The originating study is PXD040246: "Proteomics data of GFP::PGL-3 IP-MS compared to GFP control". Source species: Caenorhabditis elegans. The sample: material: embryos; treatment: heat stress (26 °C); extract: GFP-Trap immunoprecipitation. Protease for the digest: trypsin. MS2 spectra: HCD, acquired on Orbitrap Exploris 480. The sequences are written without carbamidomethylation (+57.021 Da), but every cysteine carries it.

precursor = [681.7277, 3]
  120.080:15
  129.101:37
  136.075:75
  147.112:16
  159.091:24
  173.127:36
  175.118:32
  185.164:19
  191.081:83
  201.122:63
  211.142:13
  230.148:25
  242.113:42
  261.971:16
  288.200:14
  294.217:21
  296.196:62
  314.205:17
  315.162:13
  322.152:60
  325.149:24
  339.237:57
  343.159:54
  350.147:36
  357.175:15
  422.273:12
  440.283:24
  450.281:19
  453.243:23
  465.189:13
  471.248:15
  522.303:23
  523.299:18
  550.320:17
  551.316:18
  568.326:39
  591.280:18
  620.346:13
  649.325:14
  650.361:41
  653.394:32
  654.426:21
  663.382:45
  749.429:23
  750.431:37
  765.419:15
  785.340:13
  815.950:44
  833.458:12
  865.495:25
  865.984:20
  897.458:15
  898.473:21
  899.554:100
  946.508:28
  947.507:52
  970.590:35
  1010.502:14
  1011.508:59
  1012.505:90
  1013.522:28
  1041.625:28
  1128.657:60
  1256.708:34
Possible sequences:
1. LSIVTSSVQSAAPAIETLKK | 0.99
Calculated monoisotopic mass: 2042.1623 Da; Precursor mass error: -0.5 ppm; Explained intensity: 31%; From protein: Structural maintenance of chromosomes protein 4 (smc-4, Q20060); Organism: Caenorhabditis elegans; Neutral mass: 2042.161 Da
Ion assignments: 147.11 [y1], 899.55 [y8], 450.28 [y8^2+], 970.59 [y9], 1041.63 [y10], 1128.66 [y11], 1256.71 [y12], 765.42 [y15^2+], 815.95 [y16^2+], 865.50 [y17^2+], 201.12 [b2], 314.21 [b3], 129.10 [y1-H2O], 620.35 [y12-NH3^2+], 296.20 [b3-H2O], 898.47 [b9-NH3], 173.13 [a2], 315.16 [SVQ internal]